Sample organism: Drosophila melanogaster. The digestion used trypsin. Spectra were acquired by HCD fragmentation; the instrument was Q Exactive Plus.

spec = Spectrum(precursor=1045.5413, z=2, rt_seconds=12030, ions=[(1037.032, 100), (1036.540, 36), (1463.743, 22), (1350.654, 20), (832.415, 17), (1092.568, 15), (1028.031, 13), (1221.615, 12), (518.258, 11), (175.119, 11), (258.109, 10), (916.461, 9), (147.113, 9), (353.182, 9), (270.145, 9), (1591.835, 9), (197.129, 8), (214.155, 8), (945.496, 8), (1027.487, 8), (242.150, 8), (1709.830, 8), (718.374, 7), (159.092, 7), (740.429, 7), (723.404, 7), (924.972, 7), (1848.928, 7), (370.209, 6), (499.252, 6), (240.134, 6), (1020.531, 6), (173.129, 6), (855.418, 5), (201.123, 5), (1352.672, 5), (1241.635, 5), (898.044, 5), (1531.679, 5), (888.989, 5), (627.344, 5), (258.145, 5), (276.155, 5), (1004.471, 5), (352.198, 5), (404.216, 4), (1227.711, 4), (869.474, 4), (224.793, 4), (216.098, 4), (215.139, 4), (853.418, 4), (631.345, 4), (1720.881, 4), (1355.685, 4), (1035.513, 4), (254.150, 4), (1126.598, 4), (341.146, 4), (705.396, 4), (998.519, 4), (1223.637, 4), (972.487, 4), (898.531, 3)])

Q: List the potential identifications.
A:
1) QIQEKLEEFINSLNQEK, probability 99%

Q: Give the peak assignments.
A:
- 1037.032: precursor-NH3²⁺
- 1036.540: precursor-H2O²⁺
- 1463.743: y12
- 1350.654: y11
- 832.415: y7
- 1092.568: y9
- 1221.615: y10
- 518.258: y4
- 258.109: internal QE
- 916.461: y15-NH3²⁺
- 147.113: y1
- 353.182: b3-NH3
- 1591.835: y13
- 214.155: a2
- 945.496: y8
- 242.150: b2
- 718.374: y6
- 740.429: b6
- 723.404: b6-NH3
- 924.972: y15²⁺
- 1848.928: y15
- 370.209: b3
- 499.252: b4
- 173.129: internal SL-CO
- 201.123: internal SL
- 1241.635: b10-NH3
- 627.344: b5
- 258.145: y2-H2O
- 276.155: y2
- 352.198: b3-H2O
- 404.216: y3
- 869.474: b7
- 631.345: y5
- 1720.881: y14
- 1355.685: b11-NH3
- 998.519: b8
- 972.487: b16²⁺